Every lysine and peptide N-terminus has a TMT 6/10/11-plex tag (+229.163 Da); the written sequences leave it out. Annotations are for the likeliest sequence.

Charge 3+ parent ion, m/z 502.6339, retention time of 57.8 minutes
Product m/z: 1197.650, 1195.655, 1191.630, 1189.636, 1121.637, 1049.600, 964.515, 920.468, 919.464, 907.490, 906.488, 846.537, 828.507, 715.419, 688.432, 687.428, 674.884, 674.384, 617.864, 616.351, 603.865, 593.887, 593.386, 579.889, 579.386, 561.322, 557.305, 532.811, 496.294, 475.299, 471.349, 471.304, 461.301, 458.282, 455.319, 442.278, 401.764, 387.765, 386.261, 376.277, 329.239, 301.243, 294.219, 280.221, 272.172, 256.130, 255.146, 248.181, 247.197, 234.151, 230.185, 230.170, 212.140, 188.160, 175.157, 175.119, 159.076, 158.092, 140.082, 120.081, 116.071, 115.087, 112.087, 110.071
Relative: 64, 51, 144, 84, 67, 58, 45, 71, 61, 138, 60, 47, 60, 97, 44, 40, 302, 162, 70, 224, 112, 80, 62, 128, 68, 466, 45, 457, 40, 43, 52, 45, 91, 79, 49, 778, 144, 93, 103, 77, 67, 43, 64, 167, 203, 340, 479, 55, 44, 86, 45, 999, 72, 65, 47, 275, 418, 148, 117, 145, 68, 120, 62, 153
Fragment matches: 230.170 is tag ion; 442.278 is y4; 255.146 is y2-NH3; 561.322 is b6++; 532.811 is b5++; 175.119 is y1; 272.172 is y2; 158.092 is y1-NH3; 120.081 is imm F; 401.764 is b3++; 920.468 is y8 isotope; 617.864 is b7++; 1121.637 is b6; 294.219 is b1++; 112.087 is imm R-NH3; 919.464 is y8; 557.305 is y5; 475.299 is b4++
Likeliest peptide: KTNFDGLPR [very high, 99%]
PTMs: only the fixed ones
Calculated monoisotopic mass: 1504.8768 Da
Mass error: +2.1 ppm
Backbone bonds with an ion: 7 of 8
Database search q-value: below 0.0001
Protein: FSD1-like protein (FSD1L, Q9BXM9)
Protein positions: 236-244

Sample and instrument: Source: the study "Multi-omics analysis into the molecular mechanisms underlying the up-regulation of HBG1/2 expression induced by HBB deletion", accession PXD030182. The sample was obtained from Homo sapiens. The study asks how homozygous knockout of HBB in the human erythroid progenitor cell line HUDEP2 leads to up-regulation of HBG1/2 (fetal globin). Wild-type and HBB-knockout cells (three biological replicates each) were compared by ATAC-seq, RNA-seq, TMT-labelled proteomics and TiO2-enriched phosphoproteomics. Sample details: strain: HUDEP2; material: cells; mixed conditions: wild type and HBB knockout. Digest: trypsin. Mass spectrometer LTQ Orbitrap, fragmentation HCD.